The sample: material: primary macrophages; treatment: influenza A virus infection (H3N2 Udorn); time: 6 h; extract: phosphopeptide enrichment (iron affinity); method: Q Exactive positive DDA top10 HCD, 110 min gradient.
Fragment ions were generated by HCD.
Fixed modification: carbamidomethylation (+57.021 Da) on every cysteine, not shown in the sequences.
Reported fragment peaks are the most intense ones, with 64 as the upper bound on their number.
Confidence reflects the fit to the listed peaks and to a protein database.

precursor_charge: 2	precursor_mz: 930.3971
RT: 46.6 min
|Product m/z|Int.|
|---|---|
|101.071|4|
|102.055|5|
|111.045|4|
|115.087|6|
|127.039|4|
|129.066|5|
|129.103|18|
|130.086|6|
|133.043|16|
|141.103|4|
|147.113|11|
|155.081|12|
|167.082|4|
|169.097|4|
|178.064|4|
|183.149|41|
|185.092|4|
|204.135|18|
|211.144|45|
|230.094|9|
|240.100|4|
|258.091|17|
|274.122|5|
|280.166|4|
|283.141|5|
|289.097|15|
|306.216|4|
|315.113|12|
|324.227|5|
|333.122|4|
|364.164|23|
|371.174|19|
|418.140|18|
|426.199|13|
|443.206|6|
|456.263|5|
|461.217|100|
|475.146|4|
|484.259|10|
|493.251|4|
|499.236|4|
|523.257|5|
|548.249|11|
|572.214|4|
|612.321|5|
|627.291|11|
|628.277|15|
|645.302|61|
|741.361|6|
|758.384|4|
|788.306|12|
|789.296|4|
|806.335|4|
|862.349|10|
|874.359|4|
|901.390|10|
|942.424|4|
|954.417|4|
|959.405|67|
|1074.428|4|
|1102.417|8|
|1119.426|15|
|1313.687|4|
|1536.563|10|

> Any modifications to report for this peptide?
No, there is none to report.

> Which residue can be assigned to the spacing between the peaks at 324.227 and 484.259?
Subtraction gives 160.032, which matches the residue mass of cysteine (C) with carbamidomethylation (160.031).

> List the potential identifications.
#1 LPLCQECPGCPSPCGK, firm

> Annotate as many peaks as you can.
immonium Q (101.071), immonium E (102.055), y1-H2O+ (129.103), y1-NH3+ (130.086), immonium C(cam) (133.043), y1+ (147.113), PG internal (155.081), PS-H2O internal (167.082), a2+ (183.149), PS internal (185.092), y2+ (204.135), b2+ (211.144), CP-CO internal (230.094), CP internal (258.091), LC internal (274.122), CQ internal (289.097), b3-H2O+ (306.216), CPG internal (315.113), b3+ (324.227), y3+ (364.164), PLC internal (371.174), CQE internal (418.140), y4-H2O+ (443.206), a4+ (456.263), y4+ (461.217), b4+ (484.259), PLCQ internal (499.236), y5+ (548.249), b5+ (612.321), y6-H2O+ (627.291), y6-NH3+ (628.277), y6+ (645.302), b6+ (741.361), y7-NH3+ (788.306), y8+ (862.349), b7+ (901.390), y9+ (959.405), y10-NH3+ (1102.417), y10+ (1119.426), y13+ (1536.563)

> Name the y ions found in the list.
y1, y2, y3, y4, y5, y6, y8, y9, y10 and y13.

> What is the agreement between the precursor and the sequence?
The computed m/z is 930.3990; the error is therefore -2.0 ppm.

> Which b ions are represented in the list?
b2, b3, b4, b5, b6 and b7.